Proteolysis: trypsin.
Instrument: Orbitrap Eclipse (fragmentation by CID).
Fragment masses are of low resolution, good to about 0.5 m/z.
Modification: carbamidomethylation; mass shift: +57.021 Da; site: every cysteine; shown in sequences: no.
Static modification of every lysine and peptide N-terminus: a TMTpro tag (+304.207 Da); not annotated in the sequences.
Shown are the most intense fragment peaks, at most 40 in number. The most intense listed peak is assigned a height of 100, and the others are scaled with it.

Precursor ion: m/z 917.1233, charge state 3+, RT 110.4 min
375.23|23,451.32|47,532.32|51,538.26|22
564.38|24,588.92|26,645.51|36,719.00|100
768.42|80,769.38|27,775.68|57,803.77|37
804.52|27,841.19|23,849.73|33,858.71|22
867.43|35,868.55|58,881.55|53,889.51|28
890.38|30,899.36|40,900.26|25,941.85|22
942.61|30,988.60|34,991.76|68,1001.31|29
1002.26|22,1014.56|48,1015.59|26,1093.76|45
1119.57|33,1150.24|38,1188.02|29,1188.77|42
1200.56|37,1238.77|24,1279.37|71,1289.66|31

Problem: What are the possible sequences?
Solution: AGVPMEVMGLM(ox)LGEFVDDYTVR
Estimated probability: 99%

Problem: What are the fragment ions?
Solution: y3+ = 375.23, b3+ = 532.32, y4+ = 538.26, b9++ = 588.92, b11++ = 719.00, y6+ = 768.42, y6+ M+1 = 769.38, b12++ = 775.68, b13++ = 803.77, y7+ = 867.43, b14++ = 868.55, y15++ = 881.55, b6+ = 889.51, b15++ = 941.85, b7+ = 988.60, b16++ = 991.76, y8+ = 1014.56, y8+ M+1 = 1015.59, b8+ = 1119.57, b19++ or y21++ = 1188.02, y10+ = 1200.56, b20++ = 1238.77, b21-H2O++ = 1279.37, b10+ = 1289.66

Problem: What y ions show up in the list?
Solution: y3, y4, y6, y7, y8, y10 and y15.

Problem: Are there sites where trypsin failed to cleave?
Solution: It has none.